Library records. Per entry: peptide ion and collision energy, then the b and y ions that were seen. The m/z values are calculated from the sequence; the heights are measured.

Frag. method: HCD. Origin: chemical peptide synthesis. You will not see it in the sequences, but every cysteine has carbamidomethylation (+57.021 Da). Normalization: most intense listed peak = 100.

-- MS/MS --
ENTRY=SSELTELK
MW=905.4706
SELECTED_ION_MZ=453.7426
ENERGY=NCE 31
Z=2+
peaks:
  147.113(27) y1
  175.071(63) b2
  245.647(3) y4^2+
  260.197(56) y2
  302.189(1) y5^2+
  304.114(17) b3
  389.239(17) y3
  410.227(6) y7^2+
  417.198(2) b4
  490.287(76) y4
  603.371(99) y5
  732.414(100) y6
  819.446(27) y7

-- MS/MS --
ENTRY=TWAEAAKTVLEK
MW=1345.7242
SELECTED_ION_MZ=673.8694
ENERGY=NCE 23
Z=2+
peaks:
  147.113(26) y1
  276.155(17) y2
  288.134(98) b2
  359.171(28) b3
  389.239(17) y3
  488.214(16) b4
  488.308(4) y4
  494.787(3) y9^2+
  530.306(65) y10^2+
  559.251(11) b5
  589.356(18) y5
  623.346(23) y11^2+
  630.288(8) b6
  717.451(17) y6
  788.488(29) y7
  859.525(38) y8
  958.499(10) b9
  988.567(41) y9
  1059.604(100) y10
  1071.583(11) b10
  1200.626(11) b11

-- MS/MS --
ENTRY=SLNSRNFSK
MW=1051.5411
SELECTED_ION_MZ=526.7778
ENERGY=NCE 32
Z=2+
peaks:
  147.113(47) y1
  201.123(39) b2
  234.145(34) y2
  315.166(4) b3
  336.675(2) b6^2+
  369.698(3) y6^2+
  381.213(6) y3
  402.198(2) b4
  410.209(4) b7^2+
  426.720(34) y7^2+
  453.725(2) b8^2+
  483.262(28) y8^2+
  495.256(6) y4
  558.299(8) b5
  651.357(6) y5
  672.342(19) b6
  738.389(26) y6
  819.411(29) b7
  852.432(100) y7
  906.443(34) b8
  965.516(2) y8

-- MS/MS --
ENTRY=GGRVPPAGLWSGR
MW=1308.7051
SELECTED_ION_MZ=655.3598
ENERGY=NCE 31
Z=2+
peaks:
  175.119(100) y1
  232.140(9) y2
  271.151(48) b3
  370.220(30) b4
  470.754(53) y9^2+
  496.277(6) b10^2+
  539.793(8) b11^2+
  618.336(6) y5
  635.362(10) b7
  675.357(8) y6
  805.468(17) b9
  843.447(15) y8
  940.500(93) y9
  991.547(10) b10
  1039.568(26) y10
  1135.601(43) b12

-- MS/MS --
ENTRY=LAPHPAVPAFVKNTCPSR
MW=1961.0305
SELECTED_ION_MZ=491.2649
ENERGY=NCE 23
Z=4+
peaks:
  175.119(1) y1
  180.106(1) y3^2+
  185.128(27) b2
  294.169(10) b6^2+
  343.703(8) b7^2+
  359.204(8) y3
  367.666(1) y6^2+
  370.190(2) y9^3+
  392.229(4) b8^2+
  419.240(4) b4
  426.220(100) y11^3+
  427.748(4) b9^2+
  431.714(5) y7^2+
  481.248(8) y8^2+
  501.282(1) b10^2+
  515.273(8) y14^3+
  519.234(1) y4
  554.782(26) y9^2+
  560.959(11) y15^3+
  587.330(11) b6
  590.301(19) y10^2+
  593.310(80) y16^3+
  616.989(18) y17^3+
  620.282(4) y5
  638.827(69) y11^2+
  686.398(42) b7
  734.325(5) y6
  772.406(65) y14^2+
  854.488(3) b9
  862.420(2) y7

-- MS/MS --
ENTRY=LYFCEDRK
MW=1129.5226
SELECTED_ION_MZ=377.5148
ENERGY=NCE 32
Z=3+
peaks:
  147.113(4) y1
  152.111(3) y2^2+
  209.624(1) y3^2+
  274.145(1) y4^2+
  277.155(3) b2
  303.214(31) y2
  354.161(31) y5^2+
  418.241(25) y3
  424.223(1) b3
  427.695(31) y6^2+
  509.227(5) y7^2+
  547.283(45) y4
  707.314(100) y5
  854.383(23) y6

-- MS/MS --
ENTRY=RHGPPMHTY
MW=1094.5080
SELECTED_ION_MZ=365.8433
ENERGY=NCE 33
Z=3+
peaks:
  147.587(79) b2^2+
  176.098(21) b3^2+
  182.081(18) y1
  224.624(25) b4^2+
  273.151(11) b5^2+
  283.129(11) y2
  294.167(17) b2
  338.671(3) b6^2+
  351.189(100) b3
  373.171(1) y6^2+
  407.200(1) b7^2+
  420.188(20) y3
  448.242(5) b4
  457.724(1) b8^2+
  545.294(2) b5
  551.228(3) y4
  676.335(28) b6
  745.334(4) y6

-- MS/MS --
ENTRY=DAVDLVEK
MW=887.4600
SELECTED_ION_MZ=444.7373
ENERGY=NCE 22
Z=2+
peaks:
  147.113(17) y1
  187.071(62) b2
  276.155(7) y2
  286.140(15) b3
  351.705(17) y6^2+
  375.224(6) y3
  387.224(7) y7^2+
  488.308(10) y4
  514.251(6) b5
  603.335(67) y5
  702.403(100) y6

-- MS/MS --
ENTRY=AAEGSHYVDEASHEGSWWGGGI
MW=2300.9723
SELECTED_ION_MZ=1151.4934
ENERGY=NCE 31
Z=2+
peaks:
  132.102(4) y1
  143.081(12) b2
  189.123(6) y2
  246.145(6) y3
  272.124(3) b3
  303.166(11) y4
  329.146(4) b4
  416.178(5) b5
  489.246(65) y5
  553.237(73) b6
  675.325(17) y6
  677.787(13) b13^2+
  716.300(100) b7
  742.308(38) b14^2+
  770.819(44) b15^2+
  814.335(67) b16^2+
  815.368(58) b8
  819.378(8) y8
  875.379(4) y16^2+
  907.374(33) b17^2+
  930.395(58) b9
  943.908(13) y17^2+
  948.421(10) y9
  987.424(3) y18^2+
  1000.414(23) b18^2+
  1015.935(10) y19^2+
  1028.925(13) b19^2+
  1057.435(19) b20^2+
  1059.438(33) b10
  1080.456(11) y20^2+
  1085.480(28) y10
  1085.946(15) b21^2+
  1115.975(4) y21^2+
  1130.475(31) b11
  1172.512(22) y11
  1217.507(24) b12
  1243.549(15) y12
  1354.566(23) b13
  1372.592(14) y13
  1483.608(23) b14
  1487.619(25) y14
  1540.630(10) b15
  1586.687(22) y15
  1627.662(9) b16
  1749.750(20) y16
  1813.741(5) b17
  1886.809(3) y17

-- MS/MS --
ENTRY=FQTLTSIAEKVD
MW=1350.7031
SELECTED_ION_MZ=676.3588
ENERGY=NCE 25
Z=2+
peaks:
  134.045(3) y1
  233.113(12) y2
  276.134(100) b2
  361.208(21) y3
  377.182(29) b3
  490.251(18) y4
  490.266(18) b4
  538.795(2) y10^2+
  560.306(9) b10^2+
  561.288(32) y5
  591.314(8) b5
  602.825(6) y11^2+
  609.840(20) b11^2+
  674.372(13) y6
  678.346(3) b6
  761.404(26) y7
  791.430(3) b7
  862.452(49) y8
  862.467(49) b8
  975.536(25) y9
  991.509(10) b9
  1076.583(97) y10
  1119.604(6) b10